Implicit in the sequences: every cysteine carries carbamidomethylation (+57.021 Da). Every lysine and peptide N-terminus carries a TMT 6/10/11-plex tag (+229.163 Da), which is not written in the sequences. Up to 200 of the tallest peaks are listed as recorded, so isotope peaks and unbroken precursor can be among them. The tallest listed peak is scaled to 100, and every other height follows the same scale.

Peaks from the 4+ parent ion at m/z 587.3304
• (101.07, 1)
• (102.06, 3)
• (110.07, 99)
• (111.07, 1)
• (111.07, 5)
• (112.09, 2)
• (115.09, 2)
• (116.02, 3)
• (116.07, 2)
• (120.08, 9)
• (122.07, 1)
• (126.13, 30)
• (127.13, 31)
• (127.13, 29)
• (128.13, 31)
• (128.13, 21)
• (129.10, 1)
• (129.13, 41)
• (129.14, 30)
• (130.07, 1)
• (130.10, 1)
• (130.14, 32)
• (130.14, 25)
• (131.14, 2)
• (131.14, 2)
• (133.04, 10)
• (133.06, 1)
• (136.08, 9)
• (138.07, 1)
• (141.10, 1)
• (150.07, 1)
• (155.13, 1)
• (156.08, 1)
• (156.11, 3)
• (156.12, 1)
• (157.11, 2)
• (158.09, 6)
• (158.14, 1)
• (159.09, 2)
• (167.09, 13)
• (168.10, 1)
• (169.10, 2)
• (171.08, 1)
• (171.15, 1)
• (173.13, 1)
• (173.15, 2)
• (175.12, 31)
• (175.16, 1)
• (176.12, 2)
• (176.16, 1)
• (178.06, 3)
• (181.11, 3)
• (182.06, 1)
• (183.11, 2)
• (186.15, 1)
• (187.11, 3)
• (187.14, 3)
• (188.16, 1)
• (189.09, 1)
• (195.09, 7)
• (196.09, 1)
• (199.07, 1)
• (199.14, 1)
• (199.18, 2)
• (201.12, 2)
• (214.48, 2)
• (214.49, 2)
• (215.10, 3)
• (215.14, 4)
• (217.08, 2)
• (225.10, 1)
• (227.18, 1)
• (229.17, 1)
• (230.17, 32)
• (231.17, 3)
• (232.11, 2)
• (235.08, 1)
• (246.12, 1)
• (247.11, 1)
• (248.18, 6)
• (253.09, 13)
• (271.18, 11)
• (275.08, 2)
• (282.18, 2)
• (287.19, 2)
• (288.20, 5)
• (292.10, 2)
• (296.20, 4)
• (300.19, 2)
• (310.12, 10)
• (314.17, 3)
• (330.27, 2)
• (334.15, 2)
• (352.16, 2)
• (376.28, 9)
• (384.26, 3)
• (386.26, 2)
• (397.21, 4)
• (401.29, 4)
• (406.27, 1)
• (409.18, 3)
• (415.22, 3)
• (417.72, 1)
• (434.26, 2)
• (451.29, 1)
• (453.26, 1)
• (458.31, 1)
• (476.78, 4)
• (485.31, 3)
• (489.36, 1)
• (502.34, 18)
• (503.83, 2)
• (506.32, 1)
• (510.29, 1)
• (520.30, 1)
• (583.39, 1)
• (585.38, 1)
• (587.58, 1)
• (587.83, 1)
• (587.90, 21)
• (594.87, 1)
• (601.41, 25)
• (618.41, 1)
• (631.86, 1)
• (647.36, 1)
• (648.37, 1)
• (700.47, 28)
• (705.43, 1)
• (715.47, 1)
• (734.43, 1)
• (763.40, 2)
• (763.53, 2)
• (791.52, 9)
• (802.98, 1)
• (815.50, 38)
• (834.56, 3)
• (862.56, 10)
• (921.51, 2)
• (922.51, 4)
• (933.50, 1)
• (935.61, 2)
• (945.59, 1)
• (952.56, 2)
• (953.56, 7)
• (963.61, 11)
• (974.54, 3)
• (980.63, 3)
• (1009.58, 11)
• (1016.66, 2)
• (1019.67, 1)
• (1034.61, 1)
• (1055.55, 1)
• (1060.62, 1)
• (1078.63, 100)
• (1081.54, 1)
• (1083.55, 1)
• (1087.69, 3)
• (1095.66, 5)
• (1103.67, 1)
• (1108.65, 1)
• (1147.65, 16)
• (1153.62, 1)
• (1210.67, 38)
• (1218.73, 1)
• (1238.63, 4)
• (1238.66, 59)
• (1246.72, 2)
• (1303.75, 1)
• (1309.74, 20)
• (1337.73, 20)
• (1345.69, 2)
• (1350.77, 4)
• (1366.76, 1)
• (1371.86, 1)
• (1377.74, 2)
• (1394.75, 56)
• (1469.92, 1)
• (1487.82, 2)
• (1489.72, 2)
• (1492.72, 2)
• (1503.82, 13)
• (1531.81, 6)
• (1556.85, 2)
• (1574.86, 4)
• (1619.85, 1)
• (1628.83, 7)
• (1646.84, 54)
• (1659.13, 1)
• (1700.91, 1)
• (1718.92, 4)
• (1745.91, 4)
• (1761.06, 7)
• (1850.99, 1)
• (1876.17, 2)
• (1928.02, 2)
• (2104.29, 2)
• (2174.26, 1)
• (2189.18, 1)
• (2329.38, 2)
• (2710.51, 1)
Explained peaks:
mz,ion
175.12,y1 +R
288.20,y2 +L
401.29,y3 +L
502.34,y4 +T
601.41,y5 +V
700.47,y6 +V
815.50,y7 +D
952.56,y8 +H
476.78,y8^2
1009.58,y9 +G
1108.65,y10 +V
287.19,b1 +G
434.26,b2 +F
791.52,b3 +K
862.56,b4 +A
963.61,b5 +T
1078.63,b6 +D
1238.66,b7 +C
1337.73,b8 +V
1394.75,b9 +G
1531.81,b10 +H
1646.84,b11 +D
1745.91,b12 +V
157.11,y1-H2O
158.09,y1-NH3
271.18,y2-NH3
384.26,y3-NH3
485.31,y4-NH3
583.39,y5-H2O
945.59,b5-H2O
1060.62,b6-H2O
1628.83,b11-H2O
1928.02,b14-H2O
406.27,a2
763.53,a3
834.56,a4
935.61,a5
1210.67,a7
1309.74,a8
1366.76,a9
1503.82,a10
167.09,int(GH-CO)
171.15,int(VV-CO)
173.13,int(VT-CO)
183.11,int(VT-H2O)
187.11,int(DV-CO)
187.14,int(TL-CO)
189.09,int(TD-CO)
195.09,int(GH)
199.07,int(TD-H2O)
199.14,int(VV)
199.18,int(LL-CO)
201.12,int(VT)
215.10,int(DV)
215.14,int(TL)
217.08,int(TD)
225.10,int(HD-CO)
227.18,int(LL)
253.09,int(HD)
282.18,int(VVT-H2O)
300.19,int(VVT)
310.12,int(GHD)
314.17,int(DVV)
352.16,int(HDV)
409.18,int(VGHD)
415.22,int(DVVT)
110.07,imm(H)
112.09,imm(R-NH3)
120.08,imm(F)
133.04,imm(C(cam))
230.17,whole tag
126.13,reporter ion
127.13,reporter ion
127.13,reporter ion
128.13,reporter ion
128.13,reporter ion
129.13,reporter ion
129.14,reporter ion
130.14,reporter ion
130.14,reporter ion
131.14,reporter ion
131.14,reporter ion
111.07,imm(H) 13C
168.10,int(GH-CO) 13C
176.12,y1 13C
196.09,int(GH) 13C
231.17,whole tag 13C
Possible peptides:
1. GFKATDCVGHDVVTLLR [firm]
Modifications: only the fixed ones
Molecular formula: C98[13C]8H174N26[15N]2O29S
Precursor mass error: -0.3 ppm
Share of listed intensity explained: 82%
Bonds covered: 16 of 16
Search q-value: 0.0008

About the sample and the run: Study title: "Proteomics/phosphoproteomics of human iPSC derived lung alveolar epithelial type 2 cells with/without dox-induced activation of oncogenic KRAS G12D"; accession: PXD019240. Sample source (organism): Homo sapiens. Recorded for this sample: strain: iPSC line with NKX2-1 GFP and SFTPC tdTomato reporters; material: iPSC-derived alveolar epithelial type 2 cells; genotype: doxycycline-inducible KRAS G12D in AAVS1; extract: whole proteome; tmt mix: doxycycline vs vehicle. The protein sample was treated with trypsin for digestion. The measurements were made on Q Exactive HF-X. Peaks come from MaxQuant's processed lists, in which most multiply charged fragments are given as 1+.